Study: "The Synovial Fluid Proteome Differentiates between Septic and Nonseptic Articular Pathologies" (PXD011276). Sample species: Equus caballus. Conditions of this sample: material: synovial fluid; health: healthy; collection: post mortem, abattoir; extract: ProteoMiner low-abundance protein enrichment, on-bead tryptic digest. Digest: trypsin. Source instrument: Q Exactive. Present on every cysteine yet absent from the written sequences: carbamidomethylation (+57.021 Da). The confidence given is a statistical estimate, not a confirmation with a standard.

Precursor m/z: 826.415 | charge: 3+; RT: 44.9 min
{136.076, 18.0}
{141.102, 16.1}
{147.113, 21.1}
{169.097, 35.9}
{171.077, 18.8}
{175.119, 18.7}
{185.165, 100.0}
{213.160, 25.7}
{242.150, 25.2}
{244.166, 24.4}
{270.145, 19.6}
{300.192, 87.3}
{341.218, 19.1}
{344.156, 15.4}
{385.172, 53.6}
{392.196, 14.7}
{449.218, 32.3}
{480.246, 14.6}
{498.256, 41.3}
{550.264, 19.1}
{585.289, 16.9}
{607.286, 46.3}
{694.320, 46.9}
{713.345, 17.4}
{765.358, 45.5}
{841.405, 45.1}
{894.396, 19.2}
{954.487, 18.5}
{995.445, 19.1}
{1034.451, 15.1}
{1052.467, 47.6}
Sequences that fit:
  VIPATDLSQQISTAGTEASGTGNMK, probability 0.90
Formula: C102H173N29O40S; Monoisotopic mass: 2476.2115 Da; Intensity explained: 71%; Bonds covered: 11 of 24; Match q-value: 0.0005; Protein match: Alpha-1,4 glucan phosphorylase (PYGL, A0A9L0TSV9); Species: Equus caballus; Order taken from the database: V1-I2, P3-A14, N23-M24
Ions assigned:
141.102	PA-CO internal
147.113	y(1)
169.097	PA internal
185.165	a(2)
213.160	b(2)
242.150	QI internal
270.145	PAT internal
344.156	SQQ internal
385.172	PATD internal
392.196	y(3)
449.218	y(4)
498.256	PATDL internal
550.264	y(5)
585.289	PATDLS internal
607.286	y(6)
694.320	y(7)
765.358	y(8)
894.396	y(9)
995.445	y(10)
1034.451	y(11)-H2O
1052.467	y(11)